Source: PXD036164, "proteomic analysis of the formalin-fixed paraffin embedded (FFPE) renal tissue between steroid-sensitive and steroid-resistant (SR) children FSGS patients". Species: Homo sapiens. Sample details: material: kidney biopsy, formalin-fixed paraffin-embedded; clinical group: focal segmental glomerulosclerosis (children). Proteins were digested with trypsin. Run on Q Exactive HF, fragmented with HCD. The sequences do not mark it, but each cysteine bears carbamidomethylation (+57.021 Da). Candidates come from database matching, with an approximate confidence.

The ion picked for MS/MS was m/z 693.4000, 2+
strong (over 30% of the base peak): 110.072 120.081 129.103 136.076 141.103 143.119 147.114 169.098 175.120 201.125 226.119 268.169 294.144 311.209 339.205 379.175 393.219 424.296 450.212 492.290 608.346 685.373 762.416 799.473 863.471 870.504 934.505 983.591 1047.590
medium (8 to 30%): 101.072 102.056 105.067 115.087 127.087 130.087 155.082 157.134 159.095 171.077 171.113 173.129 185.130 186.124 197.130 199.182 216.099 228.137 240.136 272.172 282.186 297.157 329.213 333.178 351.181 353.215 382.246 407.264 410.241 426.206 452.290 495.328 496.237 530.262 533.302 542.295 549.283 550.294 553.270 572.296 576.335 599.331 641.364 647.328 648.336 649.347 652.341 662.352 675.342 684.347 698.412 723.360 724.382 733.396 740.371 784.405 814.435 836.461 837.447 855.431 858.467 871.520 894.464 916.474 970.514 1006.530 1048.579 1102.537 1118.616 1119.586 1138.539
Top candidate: LGPALATGNVVVM[+15.9949]K, 99%
Chemical formula: C61H108N16O18S | Calculated mass: 1384.7748 Da | Intensity explained: 39% | Bonds covered: 9 of 13 | Protein: Aldehyde dehydrogenase, mitochondrial (ALDH2, P05091) | Location: 196-209 | Organism: Homo sapiens | Precursor neutral mass: 1384.785 Da | Order taken from the database: L1-G2, G8-V10, V12-M13
Interpreted peaks: 129.103: y(1)-18, 130.087: y(1)-17, 143.119: a(2), 147.114: y(1), 171.113: b(2), 226.119: int GPA, 268.169: b(3), 311.209: a(4), 339.205: b(4), 393.219: y(3), 424.296: a(5), 452.290: b(5), 492.290: y(4), 599.331: y(12)-18^2+, 608.346: y(12)^2+, 762.416: y(7), 799.473: y(8)-64, 863.471: y(8), 870.504: y(9)-64, 934.505: y(9), 983.591: y(10)-64, 1047.590: y(10), 1118.616: y(11)